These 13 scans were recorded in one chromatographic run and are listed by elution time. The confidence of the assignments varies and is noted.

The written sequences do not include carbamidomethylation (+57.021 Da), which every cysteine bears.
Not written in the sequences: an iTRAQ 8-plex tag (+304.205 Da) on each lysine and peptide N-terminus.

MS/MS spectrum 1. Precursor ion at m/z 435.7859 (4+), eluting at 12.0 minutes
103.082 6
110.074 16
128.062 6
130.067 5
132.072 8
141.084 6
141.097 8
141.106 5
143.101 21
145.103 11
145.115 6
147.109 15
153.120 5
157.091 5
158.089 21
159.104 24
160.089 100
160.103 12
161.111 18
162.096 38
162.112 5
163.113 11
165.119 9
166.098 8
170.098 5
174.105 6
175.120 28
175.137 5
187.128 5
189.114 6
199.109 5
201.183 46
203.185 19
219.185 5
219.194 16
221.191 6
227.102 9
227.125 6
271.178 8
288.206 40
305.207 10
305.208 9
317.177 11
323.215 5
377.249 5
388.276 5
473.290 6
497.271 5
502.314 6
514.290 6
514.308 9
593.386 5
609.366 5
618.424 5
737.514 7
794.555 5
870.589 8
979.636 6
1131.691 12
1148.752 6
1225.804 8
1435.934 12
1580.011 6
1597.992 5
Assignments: 175.120 = y(1), 271.178 = y(2)-NH3, 288.206 = y(2), 497.271 = y(4)-NH3, 502.314 = y(6)++, 514.290 = y(4), 737.514 = b(1)
Candidate peptides:
#1 KGKPELR [high, 90%]
PTMs: only the fixed ones
Elemental formula: C57[13C]21H138N21[15N]3O19
Precursor error: -2.3 ppm
Organism: Mus musculus

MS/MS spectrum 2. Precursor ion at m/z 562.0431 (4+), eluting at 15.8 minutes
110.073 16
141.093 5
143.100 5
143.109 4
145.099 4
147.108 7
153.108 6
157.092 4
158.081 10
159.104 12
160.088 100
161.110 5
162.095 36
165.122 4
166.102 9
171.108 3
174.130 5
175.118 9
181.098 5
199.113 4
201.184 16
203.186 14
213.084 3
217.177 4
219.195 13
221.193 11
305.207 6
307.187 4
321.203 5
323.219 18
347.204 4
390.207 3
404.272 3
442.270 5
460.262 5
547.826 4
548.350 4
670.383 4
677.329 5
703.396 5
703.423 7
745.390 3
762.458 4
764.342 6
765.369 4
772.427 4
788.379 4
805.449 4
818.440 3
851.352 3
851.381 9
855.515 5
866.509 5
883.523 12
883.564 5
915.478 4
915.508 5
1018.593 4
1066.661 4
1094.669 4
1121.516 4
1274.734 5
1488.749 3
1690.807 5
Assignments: 110.073 = H immonium, 175.118 = y(1), 442.270 = b(1), 670.383 = b(3), 703.423 = y(6), 788.379 = y(14)++, 818.440 = y(7), 915.478 = y(8), 1488.749 = y(13), 1690.807 = y(15)
Candidate peptides:
#1 HLDSSSNERPDISSIQR [high, 90%]
PTMs: only the fixed ones
Elemental formula: C85[13C]7H153N30[15N]O34
Precursor error: +1.4 ppm
Organism: Mus musculus

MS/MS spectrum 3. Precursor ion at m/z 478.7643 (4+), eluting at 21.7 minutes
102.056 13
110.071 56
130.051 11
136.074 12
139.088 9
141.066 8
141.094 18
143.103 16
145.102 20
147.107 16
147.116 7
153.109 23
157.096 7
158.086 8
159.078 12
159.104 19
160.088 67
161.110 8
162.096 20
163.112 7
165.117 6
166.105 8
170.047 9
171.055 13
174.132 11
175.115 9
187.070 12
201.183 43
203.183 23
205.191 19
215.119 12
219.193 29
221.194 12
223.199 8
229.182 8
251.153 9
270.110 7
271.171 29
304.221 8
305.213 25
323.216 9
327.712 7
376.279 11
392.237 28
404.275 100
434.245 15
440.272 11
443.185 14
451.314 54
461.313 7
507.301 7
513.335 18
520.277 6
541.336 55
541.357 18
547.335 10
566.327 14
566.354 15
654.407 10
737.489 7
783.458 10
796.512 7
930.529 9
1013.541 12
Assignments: 110.071 = H immonium, 271.171 = b(2)++, 327.712 = b(3)++, 376.279 = a(1), 392.237 = b(4)++, 404.275 = b(1), 451.314 = y(1), 513.335 = a(2), 541.336 = b(2), 783.458 = b(4), 930.529 = b(5)
Candidate peptides:
#1 VHIEFTEGEDK [very high, 99%]
PTMs: only the fixed ones
Elemental formula: C71[13C]14H134N20[15N]2O27
Precursor error: +4.3 ppm
Organism: Mus musculus

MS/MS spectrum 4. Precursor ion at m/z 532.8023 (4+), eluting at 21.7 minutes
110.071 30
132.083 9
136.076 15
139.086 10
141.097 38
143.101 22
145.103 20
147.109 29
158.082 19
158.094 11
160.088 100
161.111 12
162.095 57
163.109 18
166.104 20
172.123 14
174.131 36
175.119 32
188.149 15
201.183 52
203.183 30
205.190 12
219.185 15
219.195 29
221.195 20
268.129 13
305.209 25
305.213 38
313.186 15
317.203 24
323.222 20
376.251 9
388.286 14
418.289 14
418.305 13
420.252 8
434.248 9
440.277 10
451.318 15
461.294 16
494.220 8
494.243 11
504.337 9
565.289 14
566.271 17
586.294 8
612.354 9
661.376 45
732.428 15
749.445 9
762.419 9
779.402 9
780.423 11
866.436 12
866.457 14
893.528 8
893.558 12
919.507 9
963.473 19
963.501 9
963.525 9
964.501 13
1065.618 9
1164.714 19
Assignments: 158.094 = y(1)-NH3, 175.119 = y(1), 305.213 = tag ion, 418.289 = b(1), 494.243 = y(4), 504.337 = a(2), 661.376 = b(3), 732.428 = b(4), 779.402 = y(7), 866.436 = y(8), 963.501 = y(9), 964.501 = y(9) isotope, 1164.714 = b(5)
Candidate peptides:
#1 LNEAKPSTIATSMR as its M+1 isotope [moderate, 75%]

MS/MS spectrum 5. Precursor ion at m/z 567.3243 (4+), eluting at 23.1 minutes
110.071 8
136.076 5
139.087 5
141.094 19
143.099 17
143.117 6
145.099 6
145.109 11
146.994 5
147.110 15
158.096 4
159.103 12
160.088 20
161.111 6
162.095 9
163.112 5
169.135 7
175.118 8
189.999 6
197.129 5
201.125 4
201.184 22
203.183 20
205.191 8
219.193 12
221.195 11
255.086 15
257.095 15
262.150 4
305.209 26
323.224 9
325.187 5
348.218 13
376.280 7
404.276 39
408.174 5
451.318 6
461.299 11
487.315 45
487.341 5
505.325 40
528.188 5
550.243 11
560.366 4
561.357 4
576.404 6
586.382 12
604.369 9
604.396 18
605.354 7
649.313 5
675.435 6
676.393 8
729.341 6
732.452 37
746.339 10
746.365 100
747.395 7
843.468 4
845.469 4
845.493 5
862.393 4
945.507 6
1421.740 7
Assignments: 169.135 = internal-PV-CO, 175.118 = y(1), 197.129 = internal-PV, 201.125 = internal-TV, 262.150 = y(2), 305.209 = tag ion, 325.187 = internal-PVQ, 376.280 = a(1), 404.276 = b(1), 487.315 = b(2)-H2O, 505.325 = b(2), 550.243 = y(4), 576.404 = a(3), 586.382 = b(3)-H2O, 604.396 = b(3), 605.354 = internal-GKD, 649.313 = y(5), 675.435 = b(4), 676.393 = internal-AGKD, 729.341 = y(6)-NH3, 732.452 = b(5), 746.365 = y(6), 1421.740 = y(10)
Candidate peptides:
#1 VTVAGLAGKDPVQCSR [very high, 99%]
PTMs: only the fixed ones
Elemental formula: C83[13C]14H168N28[15N]2O29S
Precursor error: -1.9 ppm
Organism: Mus musculus

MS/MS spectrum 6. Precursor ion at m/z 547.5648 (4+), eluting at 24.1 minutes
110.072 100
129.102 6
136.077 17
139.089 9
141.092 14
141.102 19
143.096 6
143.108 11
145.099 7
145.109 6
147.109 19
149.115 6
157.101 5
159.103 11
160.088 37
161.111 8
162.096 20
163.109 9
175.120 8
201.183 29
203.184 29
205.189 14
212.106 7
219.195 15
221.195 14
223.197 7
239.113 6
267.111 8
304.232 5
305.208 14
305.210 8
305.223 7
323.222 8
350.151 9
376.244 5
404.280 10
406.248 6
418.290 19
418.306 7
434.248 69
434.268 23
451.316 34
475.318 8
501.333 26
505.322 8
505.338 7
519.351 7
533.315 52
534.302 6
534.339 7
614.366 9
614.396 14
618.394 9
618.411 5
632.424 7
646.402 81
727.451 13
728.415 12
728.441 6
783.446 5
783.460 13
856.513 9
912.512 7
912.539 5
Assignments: 110.072 = H immonium, 136.077 = Y immonium, 305.210 = tag ion, 418.290 = b(1), 451.316 = y(1), 501.333 = b(2)-H2O, 519.351 = b(2), 614.366 = y(2), 632.424 = b(3), 728.415 = y(4)
Candidate peptides:
#1 ITLPAPNPDHVGGYK [high, 90%]
PTMs: only the fixed ones
Elemental formula: C86[13C]14H159N25[15N]2O27
Precursor error: -0.4 ppm
Organism: Mus musculus

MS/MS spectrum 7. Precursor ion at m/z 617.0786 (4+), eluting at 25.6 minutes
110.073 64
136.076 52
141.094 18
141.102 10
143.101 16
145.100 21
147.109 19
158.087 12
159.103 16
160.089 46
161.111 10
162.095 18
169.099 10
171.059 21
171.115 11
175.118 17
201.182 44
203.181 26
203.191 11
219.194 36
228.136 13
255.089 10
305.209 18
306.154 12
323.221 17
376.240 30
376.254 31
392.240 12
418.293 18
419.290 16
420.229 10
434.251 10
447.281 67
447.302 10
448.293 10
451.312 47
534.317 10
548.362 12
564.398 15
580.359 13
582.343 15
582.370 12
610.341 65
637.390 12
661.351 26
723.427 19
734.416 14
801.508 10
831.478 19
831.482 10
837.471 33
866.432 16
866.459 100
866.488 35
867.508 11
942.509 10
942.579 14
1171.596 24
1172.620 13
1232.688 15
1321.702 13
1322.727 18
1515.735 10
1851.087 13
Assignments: 110.073 = H immonium, 136.076 = Y immonium, 175.118 = y(1), 305.209 = tag ion, 306.154 = internal-PAH, 376.254 = b(1), 419.290 = a(2), 447.281 = b(2), 582.343 = a(3), 610.341 = b(3), 723.427 = b(4), 837.471 = b(5), 866.459 = y(8), 1171.596 = y(11), 1515.735 = y(14)
Candidate peptides:
#1 AAYLNLSQEPAHPAMALHAR [high, 90%]
PTMs: only the fixed ones
Elemental formula: C102[13C]7H173N32[15N]O30S
Precursor error: -4.0 ppm
Organism: Mus musculus

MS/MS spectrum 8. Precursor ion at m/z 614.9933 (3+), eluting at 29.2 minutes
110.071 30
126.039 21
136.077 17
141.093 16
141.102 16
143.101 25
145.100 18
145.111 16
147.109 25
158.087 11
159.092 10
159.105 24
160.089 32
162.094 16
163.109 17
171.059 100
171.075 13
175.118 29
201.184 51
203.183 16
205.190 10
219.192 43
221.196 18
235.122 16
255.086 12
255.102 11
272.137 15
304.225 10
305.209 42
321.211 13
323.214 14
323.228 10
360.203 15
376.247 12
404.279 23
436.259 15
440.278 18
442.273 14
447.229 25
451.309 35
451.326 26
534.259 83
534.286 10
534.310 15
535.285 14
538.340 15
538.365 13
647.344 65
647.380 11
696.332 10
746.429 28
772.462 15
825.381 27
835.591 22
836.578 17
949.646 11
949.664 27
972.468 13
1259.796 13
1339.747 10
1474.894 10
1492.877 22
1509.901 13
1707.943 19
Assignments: 110.071 = H immonium, 436.259 = b(1), 451.326 = y(1), 538.340 = y(2), 696.332 = b(3), 772.462 = y(4), 825.381 = b(4)
Candidate peptides:
#1 MMEEFVPHSK [high, 90%]
PTMs: only the fixed ones
Elemental formula: C68[13C]14H131N19[15N]2O22S2
Precursor error: -2.6 ppm
Organism: Mus musculus

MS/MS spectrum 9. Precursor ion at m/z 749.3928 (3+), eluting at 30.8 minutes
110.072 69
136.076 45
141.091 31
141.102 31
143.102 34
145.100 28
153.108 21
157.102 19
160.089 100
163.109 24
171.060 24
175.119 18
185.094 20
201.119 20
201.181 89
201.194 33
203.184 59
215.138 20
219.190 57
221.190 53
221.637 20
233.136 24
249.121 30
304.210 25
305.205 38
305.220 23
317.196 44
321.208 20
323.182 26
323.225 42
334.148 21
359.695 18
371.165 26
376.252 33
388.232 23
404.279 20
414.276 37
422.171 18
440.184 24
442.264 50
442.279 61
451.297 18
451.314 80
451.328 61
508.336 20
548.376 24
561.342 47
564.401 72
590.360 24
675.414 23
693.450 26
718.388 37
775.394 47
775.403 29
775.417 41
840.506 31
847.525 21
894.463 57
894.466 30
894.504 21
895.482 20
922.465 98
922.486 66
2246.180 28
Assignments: 110.072 = H immonium, 221.637 = b(1)++, 359.695 = b(3)++, 414.276 = a(1), 442.279 = b(1), 451.314 = y(1), 561.342 = a(2), 564.401 = y(2), 693.450 = y(3), 718.388 = b(3), 775.403 = b(4), 840.506 = y(4), 922.465 = b(5)
Candidate peptides:
#1 HFEGFPTDGNFELK [very high, 99%]
PTMs: only the fixed ones
Elemental formula: C90[13C]14H152N24[15N]2O29
Precursor error: -2.8 ppm
Organism: Mus musculus

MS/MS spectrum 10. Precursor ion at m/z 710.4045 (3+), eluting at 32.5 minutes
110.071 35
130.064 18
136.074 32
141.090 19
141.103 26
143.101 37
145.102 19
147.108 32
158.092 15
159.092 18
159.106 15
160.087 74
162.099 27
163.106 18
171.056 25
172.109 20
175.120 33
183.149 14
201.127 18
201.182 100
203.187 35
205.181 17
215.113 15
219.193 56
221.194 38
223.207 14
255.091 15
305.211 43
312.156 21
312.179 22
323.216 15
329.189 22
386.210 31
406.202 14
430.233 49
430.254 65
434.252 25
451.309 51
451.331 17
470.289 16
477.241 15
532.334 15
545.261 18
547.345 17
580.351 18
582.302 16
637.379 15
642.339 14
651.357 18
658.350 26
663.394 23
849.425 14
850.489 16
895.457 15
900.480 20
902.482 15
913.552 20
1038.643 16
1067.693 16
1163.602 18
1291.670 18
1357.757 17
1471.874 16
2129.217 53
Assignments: 136.074 = Y immonium, 158.092 = y(1)-NH3, 175.120 = y(1), 215.113 = y(2)-NH3, 305.211 = tag ion, 329.189 = y(3), 430.233 = y(4), 545.261 = y(5), 658.350 = y(6), 850.489 = b(9)++, 900.480 = y(8), 1291.670 = y(11), 1471.874 = b(7), 2129.217 = p
Candidate peptides:
#1 TKEVYELLDTPGR [very high, 99%]
PTMs: only the fixed ones
Elemental formula: C81[13C]14H157N23[15N]2O29
Precursor error: -3.4 ppm
Organism: Mus musculus

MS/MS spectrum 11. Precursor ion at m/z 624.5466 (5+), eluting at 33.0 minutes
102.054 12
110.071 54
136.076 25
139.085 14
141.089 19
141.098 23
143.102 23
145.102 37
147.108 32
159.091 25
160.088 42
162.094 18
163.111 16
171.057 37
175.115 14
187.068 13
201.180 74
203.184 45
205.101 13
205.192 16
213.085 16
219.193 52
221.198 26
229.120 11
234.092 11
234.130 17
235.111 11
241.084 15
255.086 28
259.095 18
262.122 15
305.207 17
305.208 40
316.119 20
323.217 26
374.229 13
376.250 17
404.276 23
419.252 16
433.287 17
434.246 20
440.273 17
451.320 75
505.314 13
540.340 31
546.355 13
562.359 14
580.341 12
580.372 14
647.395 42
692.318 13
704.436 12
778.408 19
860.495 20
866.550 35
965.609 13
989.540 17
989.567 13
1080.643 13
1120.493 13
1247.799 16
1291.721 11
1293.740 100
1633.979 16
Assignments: 102.054 = E immonium, 451.320 = y(1), 540.340 = b(4)++, 562.359 = y(2)-H2O, 580.372 = y(2), 647.395 = b(6)++, 866.550 = b(2), 965.609 = b(3), 1293.740 = b(6), 1633.979 = b(9)
Candidate peptides:
#1 EKVNVDIINFGEEEVNTEK [high, 90%]
PTMs: only the fixed ones
Elemental formula: C116[13C]21H224N33[15N]3O45
Precursor error: +0.1 ppm
Organism: Mus musculus

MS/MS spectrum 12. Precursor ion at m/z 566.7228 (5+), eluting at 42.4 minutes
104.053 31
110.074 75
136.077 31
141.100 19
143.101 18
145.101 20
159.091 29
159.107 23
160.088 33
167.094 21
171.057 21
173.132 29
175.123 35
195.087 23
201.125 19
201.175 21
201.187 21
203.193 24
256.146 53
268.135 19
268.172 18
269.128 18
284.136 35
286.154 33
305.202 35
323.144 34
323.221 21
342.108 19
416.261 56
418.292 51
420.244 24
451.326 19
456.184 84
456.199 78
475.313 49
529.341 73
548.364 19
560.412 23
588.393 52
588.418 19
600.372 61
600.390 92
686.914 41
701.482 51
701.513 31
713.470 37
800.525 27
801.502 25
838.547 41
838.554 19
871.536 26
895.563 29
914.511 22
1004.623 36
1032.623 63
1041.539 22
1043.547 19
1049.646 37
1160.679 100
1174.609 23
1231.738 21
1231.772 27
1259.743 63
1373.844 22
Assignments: 104.053 = M immonium, 110.074 = H immonium, 159.091 = W immonium, 167.094 = internal-HG-CO, 195.087 = internal-HG, 284.136 = internal-PW, 286.154 = y(2)-NH3, 323.144 = internal-GHQ, 416.261 = y(3), 418.292 = b(1), 456.184 = internal-PWGD, 475.313 = b(2), 529.341 = y(4), 560.412 = a(3), 588.393 = b(3), 600.390 = y(5), 686.914 = b(10)++, 701.482 = b(4), 713.470 = y(6), 838.547 = b(5), 871.536 = y(8), 895.563 = b(6), 914.511 = b(14)++, 1004.623 = a(7), 1032.623 = b(7), 1160.679 = b(8), 1174.609 = y(11), 1259.743 = b(9)
Candidate peptides:
#1 IGLIHGHQVIPWGDMASLALLQR [very high, 99%]
PTMs: only the fixed ones
Elemental formula: C122[13C]7H209N36[15N]O32S
Precursor error: -0.5 ppm
Organism: Mus musculus

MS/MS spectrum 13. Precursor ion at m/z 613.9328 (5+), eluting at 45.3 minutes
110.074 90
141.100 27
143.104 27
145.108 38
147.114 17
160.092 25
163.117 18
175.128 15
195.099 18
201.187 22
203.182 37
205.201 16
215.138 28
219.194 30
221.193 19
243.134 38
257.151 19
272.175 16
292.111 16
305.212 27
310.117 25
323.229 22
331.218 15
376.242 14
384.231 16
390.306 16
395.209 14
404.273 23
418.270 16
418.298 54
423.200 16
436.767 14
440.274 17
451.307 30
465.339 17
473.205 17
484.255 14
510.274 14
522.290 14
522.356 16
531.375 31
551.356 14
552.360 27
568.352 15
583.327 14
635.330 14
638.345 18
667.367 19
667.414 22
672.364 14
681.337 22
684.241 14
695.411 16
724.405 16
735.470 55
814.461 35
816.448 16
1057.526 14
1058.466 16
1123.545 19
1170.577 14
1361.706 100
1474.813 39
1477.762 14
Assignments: 110.074 = H immonium, 305.212 = tag ion, 310.117 = internal-DGH, 390.306 = a(1), 418.298 = b(1), 423.200 = internal-IDGH, 436.767 = b(5)++, 531.375 = b(2), 552.360 = y(2), 735.470 = b(4), 814.461 = y(4), 1361.706 = b(10), 1474.813 = b(11)
Candidate peptides:
#1 LLFGHSTEGDILELIDGHFDTK [high, 90%]
PTMs: only the fixed ones
Elemental formula: C125[13C]14H217N33[15N]2O42
Precursor error: -1.8 ppm
Organism: Mus musculus

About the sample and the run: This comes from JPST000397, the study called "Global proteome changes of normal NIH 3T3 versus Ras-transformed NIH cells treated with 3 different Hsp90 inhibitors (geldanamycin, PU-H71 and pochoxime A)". Species: Mus musculus. Cell pellets after 24 h inhibitor or DMSO treatment; tryptic digestion, iTRAQ 8-plex labelling, peptide fractionation, LC-MS/MS on TripleTOF 5600, quantification with ProteinPilot. Conditions of this sample: material: cultured fibroblast cells; time: 24 h treatment; medium: DMEM with 10% fetal bovine serum; mixed in run: normal NIH-3T3 and Ras-transformed NIH-3T3 cells treated with vehicle (DMSO), geldanamycin, PU-H71 or pochoxime A. Cleavage enzyme: trypsin. Data were collected on TripleTOF 5600.